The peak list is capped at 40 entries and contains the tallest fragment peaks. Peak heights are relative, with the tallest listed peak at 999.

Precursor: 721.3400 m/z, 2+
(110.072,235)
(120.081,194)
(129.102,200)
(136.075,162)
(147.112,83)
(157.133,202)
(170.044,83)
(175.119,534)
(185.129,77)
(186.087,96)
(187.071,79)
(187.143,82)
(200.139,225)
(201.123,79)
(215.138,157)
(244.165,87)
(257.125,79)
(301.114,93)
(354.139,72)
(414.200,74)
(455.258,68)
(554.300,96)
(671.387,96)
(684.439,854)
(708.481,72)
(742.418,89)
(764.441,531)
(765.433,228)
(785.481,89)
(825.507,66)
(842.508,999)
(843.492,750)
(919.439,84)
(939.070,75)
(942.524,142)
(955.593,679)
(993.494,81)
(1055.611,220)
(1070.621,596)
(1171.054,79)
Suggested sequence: ADDFNDPIHLER, 0.90
Modified residues: none; Calculated mass: 1440.6634 Da; Error: +1.4 ppm; Share of listed intensity explained: 20%; Backbone bonds with an ion: 5 of 11; Organism: Apis mellifera; Observed mass: 1440.665 Da; Order not fixed by the main ion series: A1-D2, D3-F4, N5-D6, P7-I8, H9-E11
Fragment assignments:
175.119,y1
554.300,y4
764.441,y6
993.494,y8
187.071,b2
110.072,imm(H)
120.081,imm(F)
Probably co-isolated: IAGGADLGTPIVVTR [z=2] - b2 185.129, y6 684.439, y7 785.481, y8 842.508, y9 955.593, y10 1070.621

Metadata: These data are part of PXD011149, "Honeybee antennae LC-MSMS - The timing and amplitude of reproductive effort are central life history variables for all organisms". Derived from Apis mellifera. The proteins were cleaved with trypsin. The measurements were made on Q Exactive.